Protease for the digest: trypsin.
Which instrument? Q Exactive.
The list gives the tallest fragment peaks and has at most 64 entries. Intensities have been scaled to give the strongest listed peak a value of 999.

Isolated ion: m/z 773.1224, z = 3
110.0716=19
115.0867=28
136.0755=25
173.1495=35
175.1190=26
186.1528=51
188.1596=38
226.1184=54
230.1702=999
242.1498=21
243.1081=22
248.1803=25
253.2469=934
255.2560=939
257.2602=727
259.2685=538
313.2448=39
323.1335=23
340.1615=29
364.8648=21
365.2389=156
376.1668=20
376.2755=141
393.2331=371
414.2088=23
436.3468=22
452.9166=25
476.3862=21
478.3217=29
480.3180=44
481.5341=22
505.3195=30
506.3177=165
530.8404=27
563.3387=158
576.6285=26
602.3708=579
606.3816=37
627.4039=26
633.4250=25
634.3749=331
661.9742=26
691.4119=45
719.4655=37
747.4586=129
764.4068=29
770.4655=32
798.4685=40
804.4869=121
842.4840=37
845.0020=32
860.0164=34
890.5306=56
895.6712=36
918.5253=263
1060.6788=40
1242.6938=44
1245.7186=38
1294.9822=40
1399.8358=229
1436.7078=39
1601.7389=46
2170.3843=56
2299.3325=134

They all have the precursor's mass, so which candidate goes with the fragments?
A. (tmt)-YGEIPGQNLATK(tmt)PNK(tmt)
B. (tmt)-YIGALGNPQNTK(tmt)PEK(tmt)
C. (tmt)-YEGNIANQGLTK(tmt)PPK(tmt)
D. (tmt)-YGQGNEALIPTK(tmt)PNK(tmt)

Option B. Matched b and y ions per candidate: 2 for A, 14 for B, 2 for C and 2 for D.

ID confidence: very high
Ions assigned: 136.0755 -> imm(Y), 230.1702 -> tag ion, 242.1498 -> internal IGA, 340.1615 -> internal NPQ, 365.2389 -> a1, 376.2755 -> y1, 393.2331 -> b1, 478.3217 -> a2, 480.3180 -> y4(2+), 505.3195 -> y2, 506.3177 -> b2, 530.8404 -> y5(2+), 563.3387 -> b3, 602.3708 -> y3, 606.3816 -> a4, 634.3749 -> b4, 691.4119 -> y8-H2O(2+), 719.4655 -> a5, 747.4586 -> b5, 798.4685 -> internal PQNTK(tmt), 804.4869 -> b6, 890.5306 -> a7, 918.5253 -> b7, 1060.6788 -> y5, 1399.8358 -> y8